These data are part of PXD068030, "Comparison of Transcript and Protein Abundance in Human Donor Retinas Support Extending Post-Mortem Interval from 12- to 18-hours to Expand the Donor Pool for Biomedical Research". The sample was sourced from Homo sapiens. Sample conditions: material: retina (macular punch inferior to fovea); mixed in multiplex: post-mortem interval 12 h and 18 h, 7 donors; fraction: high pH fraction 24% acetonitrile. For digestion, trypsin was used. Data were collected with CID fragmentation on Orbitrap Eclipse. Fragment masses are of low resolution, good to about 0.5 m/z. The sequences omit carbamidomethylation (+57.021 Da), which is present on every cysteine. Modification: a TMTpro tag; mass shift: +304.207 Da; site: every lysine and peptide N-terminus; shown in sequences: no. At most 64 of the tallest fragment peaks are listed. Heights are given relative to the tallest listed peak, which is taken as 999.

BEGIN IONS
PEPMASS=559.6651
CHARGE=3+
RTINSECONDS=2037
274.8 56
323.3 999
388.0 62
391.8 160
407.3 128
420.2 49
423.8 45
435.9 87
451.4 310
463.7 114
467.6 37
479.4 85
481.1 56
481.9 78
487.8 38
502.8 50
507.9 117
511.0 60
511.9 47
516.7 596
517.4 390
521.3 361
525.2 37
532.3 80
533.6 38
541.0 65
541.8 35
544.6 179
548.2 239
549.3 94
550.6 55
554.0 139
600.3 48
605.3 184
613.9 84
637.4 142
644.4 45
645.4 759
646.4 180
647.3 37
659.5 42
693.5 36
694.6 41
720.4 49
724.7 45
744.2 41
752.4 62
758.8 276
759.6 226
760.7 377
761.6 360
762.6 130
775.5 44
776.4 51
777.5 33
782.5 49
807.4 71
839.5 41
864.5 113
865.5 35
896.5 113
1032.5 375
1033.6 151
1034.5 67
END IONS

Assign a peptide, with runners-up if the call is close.
QTSVSGPAPPK
Reliability: secure, 98%

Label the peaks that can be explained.
y2^2+ = 274.8; y3^2+ = 323.3; y5^2+ = 407.3; y6^2+ = 435.9; y1 = 451.4; y7^2+ = 479.4; b8-18^2+ = 507.9; b8^2+ = 516.7; precursor-18^3+ = 554.0; b10^2+ or y10-18^2+ = 613.9; y3 = 645.4; y3 M+1 = 646.4; b4 = 720.4; b5 = 807.4; b6 = 864.5; b6 M+1 = 865.5; b8 = 1032.5; b8 M+1 = 1033.6